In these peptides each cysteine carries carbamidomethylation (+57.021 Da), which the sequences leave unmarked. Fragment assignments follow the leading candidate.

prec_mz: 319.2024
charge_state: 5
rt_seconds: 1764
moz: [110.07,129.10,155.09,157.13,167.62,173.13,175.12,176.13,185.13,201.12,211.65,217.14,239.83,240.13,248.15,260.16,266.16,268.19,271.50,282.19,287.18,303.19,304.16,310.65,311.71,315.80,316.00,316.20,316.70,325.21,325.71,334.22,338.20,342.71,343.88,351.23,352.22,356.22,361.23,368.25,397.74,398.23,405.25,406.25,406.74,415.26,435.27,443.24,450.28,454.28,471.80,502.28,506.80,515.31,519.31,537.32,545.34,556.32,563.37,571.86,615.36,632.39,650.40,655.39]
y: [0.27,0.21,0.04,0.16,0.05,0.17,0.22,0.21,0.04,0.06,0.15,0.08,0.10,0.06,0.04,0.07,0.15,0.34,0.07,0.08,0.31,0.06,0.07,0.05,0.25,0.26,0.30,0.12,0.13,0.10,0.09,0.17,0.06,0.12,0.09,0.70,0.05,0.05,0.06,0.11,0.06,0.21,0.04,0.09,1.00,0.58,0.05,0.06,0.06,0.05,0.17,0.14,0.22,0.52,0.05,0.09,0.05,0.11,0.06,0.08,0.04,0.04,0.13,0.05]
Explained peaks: {"175.12": "y1", "304.16": "y2", "287.18": "y4++", "351.23": "y5++", "415.26": "y6++", "471.80": "y7++", "515.31": "y8++", "343.88": "y8+++", "571.86": "y9++", "405.25": "y10+++", "266.16": "b2", "450.28": "b4", "563.37": "b5", "282.19": "b5++", "650.40": "b6", "325.71": "b6++", "443.24": "y3-NH3", "556.32": "y4-NH3", "342.71": "y5-NH3++", "406.25": "y6-H2O++", "406.74": "y6-NH3++", "506.80": "y8-NH3++", "248.15": "b2-H2O", "361.23": "b3-H2O", "632.39": "b6-H2O", "316.70": "b6-H2O++", "315.80": "precursor-NH3^5", "157.13": "internal IA-CO", "173.13": "internal LS-CO", "185.13": "internal IA", "201.12": "internal LS", "110.07": "immonium H", "316.00": "precursor-NH3^5 isotope", "316.20": "precursor-NH3^5 2nd isotope"}
Peptide: HKIALSIQKLRER (very high)
Modified residues: none
Molecular formula: C70H126N24O18
Monoisotopic mass: 1590.9682 Da
Bond coverage: 10 of 12
From protein: Protein Smaug homolog 2 (SAMD4B, Q5PRF9)
Protein's organism: Homo sapiens
Precursor neutral mass: 1590.976 Da
Stretches of unproven order: H1-K2, L10-R11

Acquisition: The sample was obtained from Homo sapiens. The proteins had been digested by trypsin. How were the ions fragmented? By HCD.